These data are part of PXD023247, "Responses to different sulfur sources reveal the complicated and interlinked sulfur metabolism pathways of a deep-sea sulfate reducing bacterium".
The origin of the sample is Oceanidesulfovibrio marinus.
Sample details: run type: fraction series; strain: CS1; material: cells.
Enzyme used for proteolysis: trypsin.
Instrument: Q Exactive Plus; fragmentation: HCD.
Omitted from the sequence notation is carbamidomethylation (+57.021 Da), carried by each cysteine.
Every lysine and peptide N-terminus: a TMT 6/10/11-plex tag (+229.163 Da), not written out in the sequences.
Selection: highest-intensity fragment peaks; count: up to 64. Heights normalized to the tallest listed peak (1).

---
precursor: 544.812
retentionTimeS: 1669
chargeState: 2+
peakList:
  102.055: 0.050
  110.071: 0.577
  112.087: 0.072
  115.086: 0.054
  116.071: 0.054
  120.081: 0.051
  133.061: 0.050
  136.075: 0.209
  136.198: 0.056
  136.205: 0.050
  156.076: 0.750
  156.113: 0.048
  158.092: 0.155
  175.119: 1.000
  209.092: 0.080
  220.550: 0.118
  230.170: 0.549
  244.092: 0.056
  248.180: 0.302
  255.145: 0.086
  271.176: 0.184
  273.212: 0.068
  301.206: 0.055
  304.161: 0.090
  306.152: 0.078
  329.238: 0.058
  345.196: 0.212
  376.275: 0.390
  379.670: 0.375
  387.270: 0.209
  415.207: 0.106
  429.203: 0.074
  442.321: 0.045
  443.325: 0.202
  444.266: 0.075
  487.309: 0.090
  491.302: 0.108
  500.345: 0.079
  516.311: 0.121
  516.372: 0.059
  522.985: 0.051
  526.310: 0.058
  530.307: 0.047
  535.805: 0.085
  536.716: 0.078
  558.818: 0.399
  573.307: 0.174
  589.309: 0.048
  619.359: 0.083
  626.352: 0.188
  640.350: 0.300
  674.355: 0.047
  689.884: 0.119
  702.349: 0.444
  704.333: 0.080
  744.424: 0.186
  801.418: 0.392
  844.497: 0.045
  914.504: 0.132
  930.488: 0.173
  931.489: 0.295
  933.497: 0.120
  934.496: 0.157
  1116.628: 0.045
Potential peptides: {"DVEEVLR": "99%"}
PTMs: only the fixed ones | Calculated mass: 1087.6076 Da | Matched intensity: 38% | Cleavages seen: 6 of 6 | Order not fixed by the main ion series: none
Peak identities:
175.119 y1
387.270 y3
516.311 y4
744.424 y6
345.196 b1
444.266 b2
573.307 b3
702.349 b4
801.418 b5
914.504 b6
158.092 y1-17
271.176 y2-17
674.355 a4
535.805 precursor-18^2+
102.055 immonium E
112.087 immonium R-17
230.170 tag ion